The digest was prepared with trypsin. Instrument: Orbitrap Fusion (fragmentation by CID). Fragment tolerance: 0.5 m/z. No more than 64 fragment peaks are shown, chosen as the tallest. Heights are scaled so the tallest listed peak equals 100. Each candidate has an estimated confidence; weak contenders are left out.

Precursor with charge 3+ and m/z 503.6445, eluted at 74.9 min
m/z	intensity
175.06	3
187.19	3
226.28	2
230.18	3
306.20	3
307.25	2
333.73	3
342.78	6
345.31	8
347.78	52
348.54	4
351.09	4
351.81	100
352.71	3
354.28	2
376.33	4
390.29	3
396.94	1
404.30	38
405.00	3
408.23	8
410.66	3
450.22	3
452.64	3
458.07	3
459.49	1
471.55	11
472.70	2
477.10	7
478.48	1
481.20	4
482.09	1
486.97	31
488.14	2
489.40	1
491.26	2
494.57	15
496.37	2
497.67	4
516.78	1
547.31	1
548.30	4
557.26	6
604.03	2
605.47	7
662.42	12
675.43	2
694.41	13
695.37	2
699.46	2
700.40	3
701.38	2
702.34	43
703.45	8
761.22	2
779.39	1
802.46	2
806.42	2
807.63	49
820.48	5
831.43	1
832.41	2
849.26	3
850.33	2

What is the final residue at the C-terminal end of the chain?
Lysine, i.e. K.

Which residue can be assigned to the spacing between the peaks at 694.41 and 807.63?
Between the peaks lies a gap of 113.22, matching leucine or isoleucine (L/I), for which the residue mass is 113.08.

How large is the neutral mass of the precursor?
Evaluating 3 × (m/z − 1.00728) gives 1507.912 Da.

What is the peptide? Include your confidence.
1. [TMT6plex]-EVVHIPGATK[TMT6plex], probability 0.99

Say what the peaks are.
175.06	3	?
187.19	3	?
226.28	2	?
230.18	3	?
306.20	3	?
307.25	2	?
333.73	3	?
342.78	6	?
345.31	8	y8-H2O 3+
347.78	52	b4 2+
348.54	4	?
351.09	4	?
351.81	100	y5 2+
352.71	3	?
354.28	2	?
376.33	4	y1
390.29	3	?
396.94	1	?
404.30	38	b5 2+
405.00	3	?
408.23	8	y6 2+
410.66	3	?
450.22	3	?
452.64	3	?
458.07	3	?
459.49	1	?
471.55	11	?
472.70	2	?
477.10	7	?
478.48	1	?
481.20	4	?
482.09	1	?
486.97	31	?
488.14	2	?
489.40	1	?
491.26	2	?
494.57	15	?
496.37	2	?
497.67	4	?
516.78	1	?
547.31	1	?
548.30	4	y3
557.26	6	b3
604.03	2	?
605.47	7	y4
662.42	12	?
675.43	2	?
694.41	13	b4
695.37	2	b4 isotope
699.46	2	?
700.40	3	?
701.38	2	?
702.34	43	y5
703.45	8	y5 isotope
761.22	2	?
779.39	1	?
802.46	2	?
806.42	2	?
807.63	49	b5
820.48	5	?
831.43	1	?
832.41	2	?
849.26	3	?
850.33	2	?

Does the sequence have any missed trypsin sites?
Zero.

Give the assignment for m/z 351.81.
That peak, m/z 351.81, is y5 2+: the last 5 residues (PGATK), charge 2+.